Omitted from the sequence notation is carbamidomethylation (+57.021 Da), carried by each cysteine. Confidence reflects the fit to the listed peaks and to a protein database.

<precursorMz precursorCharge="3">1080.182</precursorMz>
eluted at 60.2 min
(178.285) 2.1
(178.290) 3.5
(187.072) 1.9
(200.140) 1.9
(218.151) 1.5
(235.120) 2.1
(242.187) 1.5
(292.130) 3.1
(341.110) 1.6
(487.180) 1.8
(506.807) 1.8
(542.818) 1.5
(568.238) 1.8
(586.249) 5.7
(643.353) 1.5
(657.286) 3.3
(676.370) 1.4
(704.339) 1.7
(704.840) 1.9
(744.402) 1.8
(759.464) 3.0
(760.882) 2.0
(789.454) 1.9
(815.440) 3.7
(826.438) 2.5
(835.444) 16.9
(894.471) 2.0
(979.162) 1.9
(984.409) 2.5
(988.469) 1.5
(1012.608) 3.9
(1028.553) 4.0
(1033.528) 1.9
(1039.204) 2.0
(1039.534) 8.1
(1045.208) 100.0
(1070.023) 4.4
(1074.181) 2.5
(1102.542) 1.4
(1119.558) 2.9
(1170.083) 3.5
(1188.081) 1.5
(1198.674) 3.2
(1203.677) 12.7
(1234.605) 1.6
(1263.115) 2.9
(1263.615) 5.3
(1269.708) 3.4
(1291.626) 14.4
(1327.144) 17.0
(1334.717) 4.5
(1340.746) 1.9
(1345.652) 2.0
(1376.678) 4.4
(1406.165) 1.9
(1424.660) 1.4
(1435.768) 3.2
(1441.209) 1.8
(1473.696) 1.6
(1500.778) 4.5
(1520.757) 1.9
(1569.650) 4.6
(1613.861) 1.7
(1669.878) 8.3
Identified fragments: y8 at 894.471, y11 +PVI at 1203.677, y12 +M at 1334.717, y13 +T at 1435.768, y15 +PH at 1669.878, y15^2 at 835.444, y19^2 at 1070.023, y20^2 +V at 1119.558, y21^2 +T at 1170.083, y22^2 +E at 1234.605, y23^2 +G at 1263.115, y24^2 +G at 1291.626, y25^2 +A at 1327.144, y26^2 +V at 1376.678, b5 at 487.180, b6 +V at 586.249, b7 +A at 657.286, b16 at 1569.650, y15-18^2 at 826.438, b4-18 at 341.110, b6-18 at 568.238, precursor-18^3 at 1074.181, internal SGF at 292.130, y23^2+i at 1263.615
First choice: GDGEQVAGGETVAN[Ammonia-loss]WDPHTMPVITEVSGFVR
Match confidence: speculative
Next best: none

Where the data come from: Material from Escherichia coli was analysed. Whole-cell cross-linking of E. coli, RpoB pull-down, digestion, peptide size-exclusion chromatography fractionation; LC-MS/MS on Orbitrap Fusion Lumos. Sample details: fraction: peptide SEC fraction 6. The digesting enzyme was trypsin. For these measurements the instrument was Orbitrap Fusion Lumos and fragmentation was done by HCD.